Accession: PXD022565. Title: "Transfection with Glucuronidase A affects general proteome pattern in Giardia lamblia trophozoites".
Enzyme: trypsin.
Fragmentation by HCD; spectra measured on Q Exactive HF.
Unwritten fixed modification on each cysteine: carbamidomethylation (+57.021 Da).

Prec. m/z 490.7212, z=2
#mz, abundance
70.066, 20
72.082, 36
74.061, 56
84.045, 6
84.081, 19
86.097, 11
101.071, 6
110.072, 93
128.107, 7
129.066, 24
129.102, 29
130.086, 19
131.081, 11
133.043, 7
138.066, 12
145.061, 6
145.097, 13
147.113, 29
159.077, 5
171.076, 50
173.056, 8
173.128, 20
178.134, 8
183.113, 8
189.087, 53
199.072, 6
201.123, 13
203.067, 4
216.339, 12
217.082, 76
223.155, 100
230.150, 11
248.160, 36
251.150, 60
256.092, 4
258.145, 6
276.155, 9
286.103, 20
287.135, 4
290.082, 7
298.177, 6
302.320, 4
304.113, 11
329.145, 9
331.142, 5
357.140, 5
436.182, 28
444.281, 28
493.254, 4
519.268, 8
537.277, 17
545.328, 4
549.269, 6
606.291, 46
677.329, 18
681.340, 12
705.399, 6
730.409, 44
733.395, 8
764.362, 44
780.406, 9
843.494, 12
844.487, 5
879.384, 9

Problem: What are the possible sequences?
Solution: TDSAGLCEK
Match confidence: very strong, 99%

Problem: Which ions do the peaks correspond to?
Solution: y1 147.113; y2 276.155; y3 436.182; y4 549.269; y5 606.291; y6 677.329; y7 764.362; y8 879.384; b2 217.082; b3 304.113; y1-H2O 129.102; y1-NH3 130.086; y2-H2O 258.145; b2-H2O 199.072; b3-H2O 286.103; b4-H2O 357.140; a1 74.061; a2 189.087; GLC internal 331.142; imm. E-H2O 84.045; imm. K-NH3 84.081; imm. L/I 86.097; imm. C(cam) 133.043
Likely co-fragmented peptide: HIGQTPVTK, charge 2, m/z 490.78; its peaks: y2 248.160; b2 251.150; y4 444.281; b5 537.277; y5 545.328; y7 730.409; b7 733.395; y8 843.494